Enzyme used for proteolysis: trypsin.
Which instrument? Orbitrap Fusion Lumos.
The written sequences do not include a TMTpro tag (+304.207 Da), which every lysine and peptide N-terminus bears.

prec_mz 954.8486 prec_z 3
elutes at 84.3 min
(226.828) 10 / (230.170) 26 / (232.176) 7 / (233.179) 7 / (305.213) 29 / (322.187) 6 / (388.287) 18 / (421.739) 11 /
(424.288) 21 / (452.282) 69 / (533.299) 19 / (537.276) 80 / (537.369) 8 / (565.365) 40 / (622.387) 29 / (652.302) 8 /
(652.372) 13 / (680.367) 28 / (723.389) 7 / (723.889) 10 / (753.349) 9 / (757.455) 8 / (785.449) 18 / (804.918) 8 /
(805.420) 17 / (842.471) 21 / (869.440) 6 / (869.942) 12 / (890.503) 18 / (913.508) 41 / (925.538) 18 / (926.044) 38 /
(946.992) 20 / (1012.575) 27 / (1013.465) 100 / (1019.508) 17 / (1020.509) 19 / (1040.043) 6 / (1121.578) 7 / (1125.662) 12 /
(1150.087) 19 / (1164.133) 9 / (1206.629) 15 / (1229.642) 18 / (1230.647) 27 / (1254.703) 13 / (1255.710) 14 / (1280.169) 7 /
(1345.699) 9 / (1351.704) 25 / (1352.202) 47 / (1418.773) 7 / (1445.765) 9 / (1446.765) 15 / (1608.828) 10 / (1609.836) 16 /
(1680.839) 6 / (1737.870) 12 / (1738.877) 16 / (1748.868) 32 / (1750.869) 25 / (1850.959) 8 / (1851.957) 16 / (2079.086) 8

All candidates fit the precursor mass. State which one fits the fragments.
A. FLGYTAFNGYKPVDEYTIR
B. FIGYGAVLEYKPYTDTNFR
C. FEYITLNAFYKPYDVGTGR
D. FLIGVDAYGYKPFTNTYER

Choose B, FIGYGAVLEYKPYTDTNFR. Per candidate, the matched b and y ions number 4 for A, 22 for B, 1 for C and 3 for D.

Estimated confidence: 99%
Interpreted peaks: 305.21 intact tag | 322.19 y2 | 424.29 a1 | 452.28 b1 | 537.28 y4 | 537.37 a2 | 565.37 b2 | 622.39 b3 | 652.30 y5 | 723.39 y9++ | 723.89 y9++ M+1 | 753.35 y6 | 757.46 a4 | 785.45 b4 | 804.92 y10++ | 842.47 b5 | 869.44 y11++ | 869.94 y11++ M+1 | 913.51 b6 | 925.54 b11++ | 926.04 b11++ M+1 | 1012.58 b7 | 1013.47 y8 | 1125.66 b8 | 1254.70 b9 | 1255.71 b9 M+1 | 1445.77 y9 | 1446.77 y9 M+1 | 1608.83 y10 | 1609.84 y10 M+1 | 1737.87 y11 | 1738.88 y11 M+1 | 1850.96 y12 | 1851.96 y12 M+1
Probable second peptide in the scan: GGNFPLPLQFNNMR [z=2] - 533.30 b3 | 680.37 b4 | 890.50 b6 | 1019.51 y8 | 1229.64 y10